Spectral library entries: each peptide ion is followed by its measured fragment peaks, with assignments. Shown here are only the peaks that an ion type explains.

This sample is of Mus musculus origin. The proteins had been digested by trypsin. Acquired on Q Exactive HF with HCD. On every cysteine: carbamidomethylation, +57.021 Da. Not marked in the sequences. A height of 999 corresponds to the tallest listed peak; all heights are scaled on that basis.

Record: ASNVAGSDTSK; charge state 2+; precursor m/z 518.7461
129.102 325 y1-H2O
130.086 131 y1-NH3
131.081 75 a2
141.065 39 b2-H2O
147.112 369 y1
159.076 88 b2
234.143 81 y2
255.108 74 b3-H2O
273.118 265 b3
301.149 38 internal SNV
335.190 133 y3
355.163 25 b4-NH3
361.135 23 internal GSDT
450.218 42 y4
537.249 44 y5
576.263 36 y6-H2O
594.271 491 y6
647.297 71 y7-H2O
665.308 999 y7
764.375 166 y8
861.396 23 y9-NH3
878.415 70 y9
948.424 23 y10-NH3
965.443 22 y10
Confidence: 99%